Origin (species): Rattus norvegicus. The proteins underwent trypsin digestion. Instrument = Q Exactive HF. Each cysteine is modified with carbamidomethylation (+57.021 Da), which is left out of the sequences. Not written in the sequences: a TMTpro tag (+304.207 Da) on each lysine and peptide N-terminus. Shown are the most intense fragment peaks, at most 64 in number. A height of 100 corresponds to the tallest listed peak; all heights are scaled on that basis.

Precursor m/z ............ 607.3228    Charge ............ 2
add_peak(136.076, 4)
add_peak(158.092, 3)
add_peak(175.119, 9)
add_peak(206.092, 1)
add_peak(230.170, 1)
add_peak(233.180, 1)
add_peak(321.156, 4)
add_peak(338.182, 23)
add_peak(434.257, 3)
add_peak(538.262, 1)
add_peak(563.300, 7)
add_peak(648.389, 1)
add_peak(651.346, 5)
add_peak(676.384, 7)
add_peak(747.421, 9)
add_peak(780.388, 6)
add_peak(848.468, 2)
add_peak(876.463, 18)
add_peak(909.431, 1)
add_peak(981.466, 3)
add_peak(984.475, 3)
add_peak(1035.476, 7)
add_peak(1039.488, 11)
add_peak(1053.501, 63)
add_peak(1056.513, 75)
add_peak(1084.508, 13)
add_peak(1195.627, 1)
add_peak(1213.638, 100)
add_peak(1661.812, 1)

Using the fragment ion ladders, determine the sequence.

Converting the precursor at m/z 607.3228 (2+) to neutral mass gives 1212.631 Da.

y-ion series, C-terminus onward, starting at 19.018 (water plus a proton):
y1 175.119: +156.101 = R
y2 338.182: +163.063 = Y
y4 538.262: +200.080 = tentatively A + E, order unknown
y5 651.346: +113.084 = L/I
y6 780.388: +129.042 = E
Interval from the last y ion to the full peptide (MH+): 433.25 = E with the terminal +304.21

b ladder, read from the N-terminal end, beginning with a proton (1.007):
b1 434.257: +433.250 = E with the terminal +304.21
b2 563.300: +129.043 = E
b3 676.384: +113.084 = L/I
b4 747.421: +71.037 = A
b5 876.463: +129.042 = E
Mass difference, last b ion to MH+ minus H2O: 319.16 = tentatively R + Y, order unknown

matched_peptide = EEIAEYR; calculated_mass = 1212.631 Da. The ladders do not distinguish L from I.

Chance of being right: 99%
Peak identities: 136.076 = immonium Y, 158.092 = y1-NH3, 175.119 = y1, 321.156 = y2-NH3, 338.182 = y2, 434.257 = b1, 538.262 = y4, 563.300 = b2, 648.389 = a3, 651.346 = y5, 676.384 = b3, 747.421 = b4, 780.388 = y6, 848.468 = a5, 876.463 = b5, 1213.638 = precursor